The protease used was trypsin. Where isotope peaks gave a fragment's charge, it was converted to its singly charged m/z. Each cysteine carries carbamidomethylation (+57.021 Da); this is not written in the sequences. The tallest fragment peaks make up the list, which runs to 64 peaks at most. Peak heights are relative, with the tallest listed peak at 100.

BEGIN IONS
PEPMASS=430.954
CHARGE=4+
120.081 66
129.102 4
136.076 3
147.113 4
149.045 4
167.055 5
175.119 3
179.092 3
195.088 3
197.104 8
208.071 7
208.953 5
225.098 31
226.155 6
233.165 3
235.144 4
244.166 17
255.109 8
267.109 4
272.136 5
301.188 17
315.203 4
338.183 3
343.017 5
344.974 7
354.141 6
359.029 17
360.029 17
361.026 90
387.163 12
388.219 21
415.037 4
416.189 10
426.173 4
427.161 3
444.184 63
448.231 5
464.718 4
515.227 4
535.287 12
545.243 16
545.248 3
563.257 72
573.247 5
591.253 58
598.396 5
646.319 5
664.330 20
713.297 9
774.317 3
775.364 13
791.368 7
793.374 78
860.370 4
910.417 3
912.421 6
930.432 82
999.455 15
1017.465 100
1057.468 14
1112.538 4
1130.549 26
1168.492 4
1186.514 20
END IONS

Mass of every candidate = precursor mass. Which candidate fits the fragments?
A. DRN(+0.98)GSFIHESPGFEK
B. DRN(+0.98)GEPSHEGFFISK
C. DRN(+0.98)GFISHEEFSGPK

Answer: C
Matching b and y ions: 10 for A, 4 for B and 18 for C.

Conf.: almost certain
Identified fragments: 120.08 [immonium F] | 129.10 [y1-H2O] | 147.11 [y1] | 197.10 [internal SH-CO] | 225.10 [internal SH] | 226.16 [y2-H2O] | 244.17 [y2] | 255.11 [b2-NH3] | 267.11 [internal HE] | 272.14 [b2] | 301.19 [y3] | 338.18 [internal ISH] | 354.14 [internal SHE] | 387.16 [b3] | 388.22 [y4] | 416.19 [a4] | 426.17 [b4-H2O] | 427.16 [b4-NH3] | 444.18 [b4] | 464.72 [b8^2+] | 535.29 [y5] | 563.26 [a5] | 573.25 [b5-H2O] | 591.25 [b5] | 646.32 [y6-H2O] | 664.33 [y6] | 775.36 [y7-H2O] | 791.37 [b7] | 793.37 [y7] | 910.42 [b8-H2O] | 912.42 [y8-H2O] | 930.43 [y8] | 999.46 [y9-H2O] | 1017.47 [y9] | 1057.47 [b9] | 1112.54 [y10-H2O] | 1130.55 [y10] | 1186.51 [b10]